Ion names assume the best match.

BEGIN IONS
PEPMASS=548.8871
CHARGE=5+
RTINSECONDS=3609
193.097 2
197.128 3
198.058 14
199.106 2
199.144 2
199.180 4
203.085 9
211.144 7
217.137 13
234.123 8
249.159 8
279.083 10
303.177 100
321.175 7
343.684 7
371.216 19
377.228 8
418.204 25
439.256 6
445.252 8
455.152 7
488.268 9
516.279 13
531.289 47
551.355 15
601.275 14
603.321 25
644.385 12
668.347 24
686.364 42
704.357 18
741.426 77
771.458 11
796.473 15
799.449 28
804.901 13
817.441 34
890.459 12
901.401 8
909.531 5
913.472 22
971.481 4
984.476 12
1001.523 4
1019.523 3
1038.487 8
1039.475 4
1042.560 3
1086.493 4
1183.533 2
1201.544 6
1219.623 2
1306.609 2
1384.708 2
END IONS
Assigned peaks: y2 = 303.177 | y6 = 741.426 | y4 = 531.289 | b6 = 686.364 | b7 = 799.449 | y3 = 418.204 | b6-H2O = 668.347 | y8 = 913.472 | y6^2 = 371.216 | y14^2 = 804.901 | a2 = 217.137 | a7 = 771.458 | b4 = 488.268 | internal PL = 211.144 | b6^2 = 343.684 | internal SHDD = 455.152 | internal DPLL = 439.256 | b9-H2O = 1001.523 | y17^2 = 971.481 | b9 = 1019.523 | y12 = 1384.708 | b22^2 = 1219.623 | internal PT = 199.106
Peptide matches:
1. MLRSPTLYGISHDDLKGDPLLDQR (99%)
Modified residues: none
Precursor mass error: -0.8 ppm
Bond coverage: 11 of 23
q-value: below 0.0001
Taxon: Mus musculus
Observed mass: 2739.399 Da
Order not fixed by the main ion series: M1-S4, P5-T6, Y8-G9, S11-H12, D13-K16, G17-D18, P19-L20, Q23-R24

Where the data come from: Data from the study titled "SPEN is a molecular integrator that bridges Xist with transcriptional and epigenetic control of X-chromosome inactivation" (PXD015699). The analysed material came from Mus musculus. Experimental condition: material: nuclear extract; extract: GFP-trap immunoprecipitate. The digestion used trypsin. Acquisition: HCD on Q Exactive HF-X.